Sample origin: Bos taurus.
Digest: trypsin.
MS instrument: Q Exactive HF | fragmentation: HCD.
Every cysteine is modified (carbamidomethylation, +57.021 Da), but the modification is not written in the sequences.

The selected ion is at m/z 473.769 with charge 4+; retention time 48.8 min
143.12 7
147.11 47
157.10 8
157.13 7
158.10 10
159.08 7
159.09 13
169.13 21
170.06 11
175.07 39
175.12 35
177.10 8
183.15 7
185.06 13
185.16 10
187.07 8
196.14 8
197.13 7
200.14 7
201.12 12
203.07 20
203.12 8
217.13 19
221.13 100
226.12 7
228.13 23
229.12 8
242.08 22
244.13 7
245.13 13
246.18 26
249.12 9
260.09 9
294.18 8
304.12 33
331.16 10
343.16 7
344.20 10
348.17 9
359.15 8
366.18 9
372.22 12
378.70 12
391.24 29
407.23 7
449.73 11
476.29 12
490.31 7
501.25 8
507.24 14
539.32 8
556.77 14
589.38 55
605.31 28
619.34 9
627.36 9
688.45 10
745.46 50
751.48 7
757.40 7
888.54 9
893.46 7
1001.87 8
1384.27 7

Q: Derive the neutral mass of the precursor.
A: Evaluating 4 × (m/z − 1.00728) gives 1891.047 Da.

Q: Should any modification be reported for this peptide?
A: No, nothing to report.

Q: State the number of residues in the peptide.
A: Residues: 16.

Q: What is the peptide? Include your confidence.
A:
  TFTRPLAVIHHEVPFK - 99%

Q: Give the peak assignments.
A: 147.11 y1 | 221.13 a2 | 245.13 b4-NH3²⁺ | 249.12 b2 | 294.18 y2 | 344.20 VPF internal | 348.17 HEV-H2O internal | 366.18 HEV internal | 378.70 y6²⁺ | 391.24 y3 | 490.31 y4 | 619.34 y5 | 893.46 y7

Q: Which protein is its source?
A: Transforming growth factor beta receptor type 3 (TGFBR3, A0A3Q1M0W4), residues 758 to 773.